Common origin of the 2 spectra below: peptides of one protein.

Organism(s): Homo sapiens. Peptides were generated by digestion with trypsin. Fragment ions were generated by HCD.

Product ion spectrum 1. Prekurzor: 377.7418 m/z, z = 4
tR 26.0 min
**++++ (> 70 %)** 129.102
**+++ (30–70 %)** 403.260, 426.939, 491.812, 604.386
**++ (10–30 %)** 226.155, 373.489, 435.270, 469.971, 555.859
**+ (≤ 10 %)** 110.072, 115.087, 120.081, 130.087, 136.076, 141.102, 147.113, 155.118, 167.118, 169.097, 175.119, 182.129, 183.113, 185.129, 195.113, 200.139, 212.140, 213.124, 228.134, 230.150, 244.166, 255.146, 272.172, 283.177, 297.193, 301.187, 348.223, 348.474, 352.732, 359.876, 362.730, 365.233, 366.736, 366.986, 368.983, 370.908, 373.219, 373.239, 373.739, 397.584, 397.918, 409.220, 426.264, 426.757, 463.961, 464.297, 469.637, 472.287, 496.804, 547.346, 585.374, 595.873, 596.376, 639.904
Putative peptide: TKAPKIQRLVTPR (99%)
Annotation:
- 175.12: y1 +R
- 272.17: y2 +P
- 373.22: y3 +T
- 472.29: y4 +V
- 585.37: y5 +L
- 435.27: y7++ +QR
- 491.81: y8++ +I
- 555.86: y9++ +K
- 370.91: y9+++
- 604.39: y10++ +P
- 403.26: y10+++
- 639.90: y11++ +A
- 426.94: y11+++
- 469.64: y12+++ +K
- 230.15: b2 +TK
- 301.19: b3 +A
- 255.15: y2-NH3
- 228.13: y4-NH3++
- 362.73: y6-NH3++
- 426.26: y7-H2O++
- 426.76: y7-NH3++
- 547.35: y9-NH3++
- 595.87: y10-NH3++
- 212.14: b2-H2O
- 213.12: b2-NH3
- 283.18: b3-H2O
- 373.24: parent-H2O++++
- 373.49: parent-NH3++++
- 141.10: internal AP-CO
- 169.10: internal AP
- 200.14: internal KA
- 226.16: internal PK
- 297.19: internal KAP
- 373.74: parent-NH3++++ isotope
- 469.97: y12+++ isotope
- 596.38: y10-NH3++ isotope

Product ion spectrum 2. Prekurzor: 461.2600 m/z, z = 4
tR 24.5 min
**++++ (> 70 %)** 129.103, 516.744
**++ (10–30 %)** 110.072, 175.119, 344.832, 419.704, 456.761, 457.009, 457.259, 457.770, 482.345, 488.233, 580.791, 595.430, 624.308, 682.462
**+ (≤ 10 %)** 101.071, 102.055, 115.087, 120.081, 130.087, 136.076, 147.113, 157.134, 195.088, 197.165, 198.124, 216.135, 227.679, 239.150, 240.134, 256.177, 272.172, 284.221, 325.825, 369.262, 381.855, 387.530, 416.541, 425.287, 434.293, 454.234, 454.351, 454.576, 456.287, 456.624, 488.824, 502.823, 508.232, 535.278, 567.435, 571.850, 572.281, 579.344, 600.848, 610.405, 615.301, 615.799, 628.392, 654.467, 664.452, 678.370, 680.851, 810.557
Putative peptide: VRLLLSKGHSC(+57.02)YRPR (90%)
Annotation:
- 175.12: y1 +R
- 272.17: y2 +P
- 419.70: y6++
- 488.23: y7++ +H
- 325.83: y7+++
- 516.74: y8++ +G
- 344.83: y8+++
- 580.79: y9++ +K
- 387.53: y9+++
- 624.31: y10++ +S
- 416.54: y10+++
- 680.85: y11++ +L
- 454.23: y11+++
- 256.18: b2 +VR
- 369.26: b3 +L
- 482.35: b4 +L
- 595.43: b5 +L
- 682.46: b6 +S
- 810.56: b7 +K
- 434.29: b8++ +G
- 502.82: b9++ +H
- 508.23: y8-NH3++
- 572.28: y9-NH3++
- 615.30: y10-H2O++
- 615.80: y10-NH3++
- 239.15: b2-NH3
- 120.08: b2-NH3++
- 664.45: b6-H2O
- 425.29: b8-H2O++
- 454.35: a4
- 567.44: a5
- 654.47: a6
- 456.76: parent-H2O++++
- 457.01: parent-NH3++++
- 195.09: internal GH
- 198.12: internal SK-H2O
- 216.14: internal SK
- 110.07: imm. H
- 136.08: imm. Y
- 457.26: parent-NH3++++ isotope

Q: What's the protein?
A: Small ribosomal subunit protein eS6 (RPS6, P62753).

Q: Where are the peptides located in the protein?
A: VRLLLSKGHSCYRPR (73-87), TKAPKIQRLVTPR (171-183).

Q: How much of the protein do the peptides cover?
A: The coverage comes to 28 of 249 residues, or 11%.